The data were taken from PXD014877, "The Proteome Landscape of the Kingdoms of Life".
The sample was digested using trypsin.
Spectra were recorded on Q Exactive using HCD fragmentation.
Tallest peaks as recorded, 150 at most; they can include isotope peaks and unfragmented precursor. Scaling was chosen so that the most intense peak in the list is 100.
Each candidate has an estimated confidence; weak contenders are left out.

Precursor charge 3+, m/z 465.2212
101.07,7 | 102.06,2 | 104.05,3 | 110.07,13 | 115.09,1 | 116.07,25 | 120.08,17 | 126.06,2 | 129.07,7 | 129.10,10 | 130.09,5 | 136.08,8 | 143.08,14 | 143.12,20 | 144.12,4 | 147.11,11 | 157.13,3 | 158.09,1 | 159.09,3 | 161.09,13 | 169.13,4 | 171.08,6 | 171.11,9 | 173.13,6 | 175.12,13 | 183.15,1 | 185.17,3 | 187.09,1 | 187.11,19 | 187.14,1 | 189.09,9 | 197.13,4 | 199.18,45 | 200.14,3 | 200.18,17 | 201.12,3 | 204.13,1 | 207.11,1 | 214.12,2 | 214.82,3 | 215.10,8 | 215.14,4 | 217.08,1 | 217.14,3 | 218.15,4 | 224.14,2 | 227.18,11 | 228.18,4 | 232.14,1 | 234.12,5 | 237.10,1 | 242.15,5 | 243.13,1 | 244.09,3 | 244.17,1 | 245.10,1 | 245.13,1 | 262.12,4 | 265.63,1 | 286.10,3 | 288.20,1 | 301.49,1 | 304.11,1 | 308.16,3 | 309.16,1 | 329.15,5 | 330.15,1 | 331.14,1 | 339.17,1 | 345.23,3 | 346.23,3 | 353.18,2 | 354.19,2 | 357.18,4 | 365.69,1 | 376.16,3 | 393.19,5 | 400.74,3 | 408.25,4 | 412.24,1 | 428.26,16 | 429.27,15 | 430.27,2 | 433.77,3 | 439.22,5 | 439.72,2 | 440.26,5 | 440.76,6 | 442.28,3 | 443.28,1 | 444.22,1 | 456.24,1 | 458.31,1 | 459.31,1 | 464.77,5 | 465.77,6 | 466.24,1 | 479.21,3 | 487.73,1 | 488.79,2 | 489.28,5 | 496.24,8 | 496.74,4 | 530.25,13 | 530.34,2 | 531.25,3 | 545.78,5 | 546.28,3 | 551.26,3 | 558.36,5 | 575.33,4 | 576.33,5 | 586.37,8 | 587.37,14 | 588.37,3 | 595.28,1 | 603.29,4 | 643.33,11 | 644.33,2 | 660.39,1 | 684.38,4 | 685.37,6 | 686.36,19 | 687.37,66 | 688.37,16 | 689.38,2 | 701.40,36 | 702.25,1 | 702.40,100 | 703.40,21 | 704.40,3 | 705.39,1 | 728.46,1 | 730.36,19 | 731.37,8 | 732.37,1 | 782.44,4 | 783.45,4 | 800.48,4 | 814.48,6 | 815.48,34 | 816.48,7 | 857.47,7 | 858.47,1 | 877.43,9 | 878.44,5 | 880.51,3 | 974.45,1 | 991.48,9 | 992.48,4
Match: STDVNFSLHW(diox)R - highly likely
Theoretical neutral mass: 1392.6422 Da
Mass error: -0.3 ppm
Intensity explained: 21%
Bond coverage: 9 of 10
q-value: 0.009
Species: Gallus gallus
Order not fixed by the main ion series: S1-T2
Labelled peaks:
imm. H	110.07
imm. F	120.08
y1-17	158.09
imm. W	159.09
a2	161.09
b2-18	171.08
y1	175.12
b2	189.09
y3^2	265.63
b3-18	286.10
b3	304.11
int. DVN	329.15
int. DVN 13C	330.15
y5-17^2	357.18
y5^2	365.69
y2-17	376.16
y2	393.19
y6^2	439.22
y6^2 13C	439.72
y7-17^2	487.73
y7^2	496.24
y7^2 13C	496.74
y3	530.25
y3 13C	531.25
y8^2	545.78
y8^2 13C	546.28
y9^2	603.29
y4	643.33
y4 13C	644.33
y5	730.36
y5 13C	731.37
y5 13C2	732.37
y6	877.43
y6 13C	878.44
y7-17	974.45
y7	991.48
y7 13C	992.48